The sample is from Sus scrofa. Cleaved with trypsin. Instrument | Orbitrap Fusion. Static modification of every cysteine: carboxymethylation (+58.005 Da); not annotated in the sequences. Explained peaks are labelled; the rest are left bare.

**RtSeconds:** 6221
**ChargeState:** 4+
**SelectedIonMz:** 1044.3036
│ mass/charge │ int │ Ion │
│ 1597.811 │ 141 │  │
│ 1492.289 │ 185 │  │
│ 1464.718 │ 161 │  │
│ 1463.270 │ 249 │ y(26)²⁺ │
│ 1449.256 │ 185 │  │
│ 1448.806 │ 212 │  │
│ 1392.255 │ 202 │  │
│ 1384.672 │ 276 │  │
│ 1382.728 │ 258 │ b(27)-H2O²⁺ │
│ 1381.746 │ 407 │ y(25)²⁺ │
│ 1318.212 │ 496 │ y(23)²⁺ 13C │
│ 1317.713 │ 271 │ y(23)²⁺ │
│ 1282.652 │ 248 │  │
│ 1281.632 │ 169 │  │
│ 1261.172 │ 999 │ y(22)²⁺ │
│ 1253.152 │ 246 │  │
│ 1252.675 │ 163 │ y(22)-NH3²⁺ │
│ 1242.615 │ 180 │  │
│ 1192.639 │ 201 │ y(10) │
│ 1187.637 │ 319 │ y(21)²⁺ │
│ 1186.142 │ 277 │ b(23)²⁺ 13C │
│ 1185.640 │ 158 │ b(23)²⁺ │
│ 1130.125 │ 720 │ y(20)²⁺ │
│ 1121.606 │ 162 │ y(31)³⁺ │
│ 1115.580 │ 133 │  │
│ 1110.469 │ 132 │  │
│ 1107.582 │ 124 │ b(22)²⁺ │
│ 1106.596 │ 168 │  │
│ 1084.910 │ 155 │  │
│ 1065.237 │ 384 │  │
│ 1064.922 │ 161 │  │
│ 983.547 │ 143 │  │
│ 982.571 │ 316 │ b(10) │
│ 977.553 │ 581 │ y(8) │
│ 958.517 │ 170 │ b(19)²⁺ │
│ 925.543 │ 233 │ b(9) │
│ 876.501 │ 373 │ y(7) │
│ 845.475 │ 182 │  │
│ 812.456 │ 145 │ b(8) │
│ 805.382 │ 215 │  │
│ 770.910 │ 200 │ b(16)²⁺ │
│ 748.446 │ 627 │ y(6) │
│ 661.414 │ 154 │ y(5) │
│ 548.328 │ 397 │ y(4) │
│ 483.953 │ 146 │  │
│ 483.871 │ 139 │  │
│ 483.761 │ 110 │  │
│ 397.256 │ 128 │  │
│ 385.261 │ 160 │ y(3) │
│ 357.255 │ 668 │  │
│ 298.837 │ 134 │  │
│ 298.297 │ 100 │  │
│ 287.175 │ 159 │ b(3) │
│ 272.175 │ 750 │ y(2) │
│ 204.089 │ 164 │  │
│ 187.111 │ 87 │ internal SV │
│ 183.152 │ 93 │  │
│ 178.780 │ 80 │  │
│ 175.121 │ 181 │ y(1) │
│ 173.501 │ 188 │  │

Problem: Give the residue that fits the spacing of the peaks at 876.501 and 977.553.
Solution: Delta = 101.052; match: threonine (T) (residue mass 101.048).

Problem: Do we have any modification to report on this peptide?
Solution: Yes; dioxidation on M14.

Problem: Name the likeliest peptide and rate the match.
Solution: {"TGKPLSVELGPGIM(+31.99)GAIFDGIQRPLSDISSQTQSIYIPR": "85%"}

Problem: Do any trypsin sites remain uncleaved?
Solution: No site was missed.